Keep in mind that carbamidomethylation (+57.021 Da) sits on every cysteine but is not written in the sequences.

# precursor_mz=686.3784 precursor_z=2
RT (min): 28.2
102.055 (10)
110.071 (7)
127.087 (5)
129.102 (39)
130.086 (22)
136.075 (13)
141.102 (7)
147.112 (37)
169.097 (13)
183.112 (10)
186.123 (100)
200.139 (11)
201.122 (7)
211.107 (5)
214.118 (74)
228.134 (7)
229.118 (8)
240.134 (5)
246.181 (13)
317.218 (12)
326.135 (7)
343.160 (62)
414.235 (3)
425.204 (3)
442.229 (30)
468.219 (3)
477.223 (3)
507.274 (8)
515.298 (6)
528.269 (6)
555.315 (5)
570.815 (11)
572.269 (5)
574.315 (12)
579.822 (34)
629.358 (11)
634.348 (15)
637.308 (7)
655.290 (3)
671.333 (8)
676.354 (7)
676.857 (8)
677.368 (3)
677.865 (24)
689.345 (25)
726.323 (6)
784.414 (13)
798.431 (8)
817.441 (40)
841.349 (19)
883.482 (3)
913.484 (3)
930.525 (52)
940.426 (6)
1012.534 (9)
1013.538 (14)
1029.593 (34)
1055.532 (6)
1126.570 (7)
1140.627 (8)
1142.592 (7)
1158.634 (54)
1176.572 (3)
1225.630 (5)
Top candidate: NVEVLKDQEAVK (confident)
Calculated monoisotopic mass: 1370.7405 Da
Precursor mass error: +1.2 ppm
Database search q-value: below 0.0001
Protein's organism: Nasonia vitripennis
Fragment ions:
ion	m/z
y1	147.112
y2	246.181
y3	317.218
y5	574.315
y6	689.345
y7	817.441
y8	930.525
y9	1029.593
y9^2	515.298
y10	1158.634
y10^2	579.822
y11^2	629.358
b2	214.118
b3	343.160
b4	442.229
b5	555.315
b7	798.431
b9	1055.532
b9^2	528.269
b10	1126.570
b11	1225.630
y1-H2O	129.102
y1-NH3	130.086
y6-H2O	671.333
y8-NH3	913.484
y10-H2O	1140.627
y10-H2O^2	570.815
b3-NH3	326.135
b4-NH3	425.204
a2	186.123
a4	414.235
precursor-H2O^2	677.368
precursor-NH3^2	677.865
internal VE-CO	201.122
internal VE-H2O	211.107
internal VE	229.118
immonium E	102.055

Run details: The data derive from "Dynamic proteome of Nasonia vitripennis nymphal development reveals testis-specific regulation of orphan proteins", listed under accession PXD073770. The sample is from Nasonia vitripennis. Protein digestion was performed with trypsin. Data acquired on Q Exactive HF.